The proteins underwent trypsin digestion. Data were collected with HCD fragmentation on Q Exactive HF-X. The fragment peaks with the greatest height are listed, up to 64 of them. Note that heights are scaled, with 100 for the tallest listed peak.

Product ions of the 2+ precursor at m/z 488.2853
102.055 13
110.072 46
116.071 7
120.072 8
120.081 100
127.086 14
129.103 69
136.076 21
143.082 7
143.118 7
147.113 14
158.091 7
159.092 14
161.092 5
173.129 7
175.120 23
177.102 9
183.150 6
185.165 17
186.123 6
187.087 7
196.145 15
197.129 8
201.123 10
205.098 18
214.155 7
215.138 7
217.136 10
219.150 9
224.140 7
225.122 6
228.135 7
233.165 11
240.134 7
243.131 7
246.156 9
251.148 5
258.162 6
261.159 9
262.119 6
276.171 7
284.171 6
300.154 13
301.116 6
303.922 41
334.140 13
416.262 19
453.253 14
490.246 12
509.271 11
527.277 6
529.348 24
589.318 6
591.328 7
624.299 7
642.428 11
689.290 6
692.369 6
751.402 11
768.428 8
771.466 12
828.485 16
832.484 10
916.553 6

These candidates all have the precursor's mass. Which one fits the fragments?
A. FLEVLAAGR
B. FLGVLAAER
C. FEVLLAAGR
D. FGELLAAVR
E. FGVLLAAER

Option D.

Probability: 0.99
Marked peaks: 102.055 imm E, 120.081 imm F, 158.091 y1-17, 175.120 y1, 177.102 a2, 187.087 b2-18, 205.098 b2, 300.154 int(GEL), 334.140 b3, 416.262 y4, 529.348 y5, 642.428 y6, 771.466 y7, 828.485 y8